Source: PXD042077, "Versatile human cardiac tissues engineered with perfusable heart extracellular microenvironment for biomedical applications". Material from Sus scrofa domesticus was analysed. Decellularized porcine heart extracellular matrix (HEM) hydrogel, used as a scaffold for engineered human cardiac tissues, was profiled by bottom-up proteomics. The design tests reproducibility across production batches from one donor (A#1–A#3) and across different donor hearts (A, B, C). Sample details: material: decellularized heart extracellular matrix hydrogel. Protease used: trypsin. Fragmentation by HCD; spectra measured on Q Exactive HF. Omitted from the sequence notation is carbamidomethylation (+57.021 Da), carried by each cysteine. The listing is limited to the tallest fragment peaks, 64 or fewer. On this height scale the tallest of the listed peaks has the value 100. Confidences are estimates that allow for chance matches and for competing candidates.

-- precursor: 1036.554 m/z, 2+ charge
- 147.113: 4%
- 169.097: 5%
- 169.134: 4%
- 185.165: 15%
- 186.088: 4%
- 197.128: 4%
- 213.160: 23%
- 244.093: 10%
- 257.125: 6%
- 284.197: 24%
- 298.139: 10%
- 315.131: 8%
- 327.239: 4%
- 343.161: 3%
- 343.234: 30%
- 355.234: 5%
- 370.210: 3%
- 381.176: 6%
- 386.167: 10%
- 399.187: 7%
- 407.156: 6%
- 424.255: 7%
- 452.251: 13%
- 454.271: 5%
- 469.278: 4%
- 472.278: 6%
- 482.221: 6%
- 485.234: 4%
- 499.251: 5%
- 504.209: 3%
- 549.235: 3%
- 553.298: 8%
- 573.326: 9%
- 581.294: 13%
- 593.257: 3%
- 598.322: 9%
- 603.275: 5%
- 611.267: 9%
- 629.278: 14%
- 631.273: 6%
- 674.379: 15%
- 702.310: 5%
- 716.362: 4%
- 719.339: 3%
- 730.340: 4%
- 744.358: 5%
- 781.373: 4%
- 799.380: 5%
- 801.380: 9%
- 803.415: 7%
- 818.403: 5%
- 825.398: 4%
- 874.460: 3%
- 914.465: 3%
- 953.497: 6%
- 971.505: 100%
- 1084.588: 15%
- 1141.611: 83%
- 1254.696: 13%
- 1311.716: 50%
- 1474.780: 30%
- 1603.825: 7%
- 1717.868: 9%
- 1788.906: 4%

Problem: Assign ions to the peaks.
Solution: 147.11: y1 | 169.10: PA internal | 169.13: PV-CO internal | 185.17: a2 | 186.09: AN internal | 197.13: PV internal | 213.16: b2 | 244.09: NE internal | 257.13: AAN internal | 284.20: b3 | 298.14: PAE internal | 315.13: ANE internal | 327.24: a4 | 343.23: y3 | 355.23: b4 | 370.21: LAAN internal | 386.17: AANE internal | 399.19: PAET internal | 407.16: NEY internal | 452.25: b5-NH3 | 454.27: y4-H2O | 469.28: b5 | 472.28: y4 | 573.33: y5 | 581.29: b6-NH3 | 598.32: b6 | 629.28: PAETTE internal | 674.38: y6 | 744.36: b7-NH3 | 801.38: b8-NH3 | 803.42: y7 | 818.40: b8 | 874.46: y8 | 914.47: b9-NH3 | 953.50: y9-H2O | 971.51: y9 | 1084.59: y10 | 1141.61: y11 | 1254.70: y12 | 1311.72: y13 | 1474.78: y14 | 1603.83: y15 | 1717.87: y16 | 1788.91: y17

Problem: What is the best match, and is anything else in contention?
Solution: {"VLAANEYGIGLPAETTEPVK": "confident, 99%"}

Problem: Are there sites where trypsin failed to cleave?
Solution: It has none.